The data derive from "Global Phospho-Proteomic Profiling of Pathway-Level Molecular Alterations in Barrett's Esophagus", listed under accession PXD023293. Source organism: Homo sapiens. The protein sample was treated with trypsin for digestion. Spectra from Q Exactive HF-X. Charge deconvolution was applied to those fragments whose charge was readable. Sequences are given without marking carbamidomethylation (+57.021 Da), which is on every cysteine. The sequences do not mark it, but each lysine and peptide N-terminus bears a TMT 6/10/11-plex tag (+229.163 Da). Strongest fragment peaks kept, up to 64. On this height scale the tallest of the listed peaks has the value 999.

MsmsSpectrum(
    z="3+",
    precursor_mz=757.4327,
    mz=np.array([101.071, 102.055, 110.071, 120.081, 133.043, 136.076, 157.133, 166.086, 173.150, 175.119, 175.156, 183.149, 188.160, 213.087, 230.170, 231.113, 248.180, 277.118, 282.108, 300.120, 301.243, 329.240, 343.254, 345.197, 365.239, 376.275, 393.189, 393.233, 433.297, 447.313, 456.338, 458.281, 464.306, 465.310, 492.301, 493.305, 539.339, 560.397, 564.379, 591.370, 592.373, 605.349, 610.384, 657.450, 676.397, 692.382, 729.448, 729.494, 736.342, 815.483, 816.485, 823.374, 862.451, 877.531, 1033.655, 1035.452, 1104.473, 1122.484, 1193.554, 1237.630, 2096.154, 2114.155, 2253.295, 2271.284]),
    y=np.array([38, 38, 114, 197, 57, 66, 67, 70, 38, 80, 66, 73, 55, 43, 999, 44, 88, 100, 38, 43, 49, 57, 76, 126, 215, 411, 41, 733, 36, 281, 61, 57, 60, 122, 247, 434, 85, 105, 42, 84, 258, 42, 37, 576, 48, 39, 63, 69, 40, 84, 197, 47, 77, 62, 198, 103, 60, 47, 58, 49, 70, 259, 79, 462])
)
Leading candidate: DIFQEIFDKHYK (very high, 99%)
Mods: only the fixed ones; Elemental formula: C99[13C]12H167N20[15N]3O27; Bond coverage: 8 of 11; From protein: Isocitrate dehydrogenase [NADP], mitochondrial (IDH2, P48735); Precursor neutral mass: 2269.276 Da; Order not shown by the fragments: Q4-E5, I6-D8
Fragment assignments:
immonium Q: 101.071
immonium E: 102.055
immonium H: 110.071
immonium F: 120.081
immonium Y: 136.076
intact tag: 230.170
b1: 345.197
y1: 376.275
b2: 458.281
y2: 539.339
b3: 605.349
y3: 676.397
b5: 862.451
y4: 1033.655
b8: 1237.630